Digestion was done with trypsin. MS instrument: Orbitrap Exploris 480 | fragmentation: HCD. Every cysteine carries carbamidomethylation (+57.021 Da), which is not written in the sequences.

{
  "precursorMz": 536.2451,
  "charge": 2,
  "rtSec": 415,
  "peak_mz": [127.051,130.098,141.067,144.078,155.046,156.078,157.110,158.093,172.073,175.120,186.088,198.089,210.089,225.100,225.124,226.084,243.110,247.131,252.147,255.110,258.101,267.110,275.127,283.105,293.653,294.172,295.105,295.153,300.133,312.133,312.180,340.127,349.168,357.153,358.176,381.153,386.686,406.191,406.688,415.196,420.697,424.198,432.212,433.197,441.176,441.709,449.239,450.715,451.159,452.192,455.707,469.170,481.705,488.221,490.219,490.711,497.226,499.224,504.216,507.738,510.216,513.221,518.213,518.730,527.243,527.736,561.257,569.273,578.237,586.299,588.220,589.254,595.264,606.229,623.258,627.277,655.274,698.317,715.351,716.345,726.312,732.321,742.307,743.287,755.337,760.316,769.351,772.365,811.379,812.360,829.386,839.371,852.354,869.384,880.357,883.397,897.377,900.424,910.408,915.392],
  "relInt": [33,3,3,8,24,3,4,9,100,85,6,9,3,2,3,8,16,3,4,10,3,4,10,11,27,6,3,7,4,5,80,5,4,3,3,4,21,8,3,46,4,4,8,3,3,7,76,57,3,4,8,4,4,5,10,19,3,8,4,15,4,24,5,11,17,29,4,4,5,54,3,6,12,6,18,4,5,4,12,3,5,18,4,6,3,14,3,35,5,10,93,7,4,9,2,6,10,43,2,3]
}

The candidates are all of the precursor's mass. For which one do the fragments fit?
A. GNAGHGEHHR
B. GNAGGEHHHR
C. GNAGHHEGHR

Choice B (GNAGGEHHHR). b and y ions that find a matching peak: 17 for A, 20 for B and 14 for C.

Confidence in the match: secure
What each peak is:
a2: 144.08
b2-NH3: 155.05
y1-H2O: 157.11
y1-NH3: 158.09
b2: 172.07
y1: 175.12
NA internal: 186.09
b3-H2O: 225.10
b3-NH3: 226.08
b3: 243.11
HH-CO internal: 247.13
EH internal: 267.11
HH internal: 275.13
b4-NH3: 283.11
y2-NH3: 295.15
b4: 300.13
b7²⁺: 312.13
y2: 312.18
b5-NH3: 340.13
y5-H2O²⁺: 349.17
b5: 357.15
y5²⁺: 358.18
GGEH internal: 381.15
y6²⁺: 386.69
y7-H2O²⁺: 406.19
y7-NH3²⁺: 406.69
y7²⁺: 415.20
y3-NH3: 432.21
y8-H2O²⁺: 441.71
y3: 449.24
y8²⁺: 450.72
b6-NH3: 469.17
y9-NH3²⁺: 499.22
y9²⁺: 507.74
precursor-H2O²⁺: 527.24
precursor-NH3²⁺: 527.74
y4-NH3: 569.27
y4: 586.30
a7: 595.26
b7-NH3: 606.23
b7: 623.26
y5-NH3: 698.32
a8: 732.32
b8-H2O: 742.31
b8-NH3: 743.29
y6-NH3: 755.34
b8: 760.32
y6: 772.37
y7-H2O: 811.38
y7-NH3: 812.36
y7: 829.39
a9: 869.38
b9-NH3: 880.36
y8-NH3: 883.40
b9: 897.38
y8: 900.42